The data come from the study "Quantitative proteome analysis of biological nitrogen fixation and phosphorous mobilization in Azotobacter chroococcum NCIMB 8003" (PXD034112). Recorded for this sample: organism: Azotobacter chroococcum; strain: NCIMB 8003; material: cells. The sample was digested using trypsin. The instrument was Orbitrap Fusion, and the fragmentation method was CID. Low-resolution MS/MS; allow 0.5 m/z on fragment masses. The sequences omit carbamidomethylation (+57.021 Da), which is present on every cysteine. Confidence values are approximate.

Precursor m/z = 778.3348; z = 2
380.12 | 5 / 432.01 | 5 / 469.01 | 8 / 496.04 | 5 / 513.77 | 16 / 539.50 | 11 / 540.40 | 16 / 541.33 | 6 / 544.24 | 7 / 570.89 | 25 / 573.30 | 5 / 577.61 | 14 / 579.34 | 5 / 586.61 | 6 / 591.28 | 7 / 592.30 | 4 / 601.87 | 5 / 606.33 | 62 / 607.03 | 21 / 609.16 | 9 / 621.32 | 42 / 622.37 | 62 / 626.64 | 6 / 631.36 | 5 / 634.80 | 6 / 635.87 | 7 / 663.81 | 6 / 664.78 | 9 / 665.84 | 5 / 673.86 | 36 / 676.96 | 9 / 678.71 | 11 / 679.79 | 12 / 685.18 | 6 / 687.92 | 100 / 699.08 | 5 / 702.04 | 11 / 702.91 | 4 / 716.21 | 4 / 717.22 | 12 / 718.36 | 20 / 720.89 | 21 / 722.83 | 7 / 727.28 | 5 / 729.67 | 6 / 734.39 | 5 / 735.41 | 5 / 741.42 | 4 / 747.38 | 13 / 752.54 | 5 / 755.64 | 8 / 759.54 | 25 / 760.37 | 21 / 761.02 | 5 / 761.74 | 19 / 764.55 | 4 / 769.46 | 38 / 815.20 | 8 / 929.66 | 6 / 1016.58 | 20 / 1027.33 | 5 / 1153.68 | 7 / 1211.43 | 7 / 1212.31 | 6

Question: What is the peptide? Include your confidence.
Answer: DATDHSNRENAYY
Confidence: very strong, 99%

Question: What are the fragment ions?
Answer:
  687.92 b12++
  606.33 b11++
  769.46 prec-H2O++
  570.89 b10++
  720.89 y12++
  1016.58 y8
  540.40 b5
  513.77 b9++
  577.61 y9++
  609.16 b6-H2O
  1211.43 b11
  1212.31 b11 isotope
  634.80 y10++
  541.33 b5 isotope
  741.42 b7

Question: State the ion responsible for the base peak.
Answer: m/z 687.92 is b12++: the first 12 residues (DATDHSNRENAY), charge 2+.

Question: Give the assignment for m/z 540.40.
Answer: What appears at m/z 540.40 is b5, namely the first 5 residues (DATDH), charge 1+.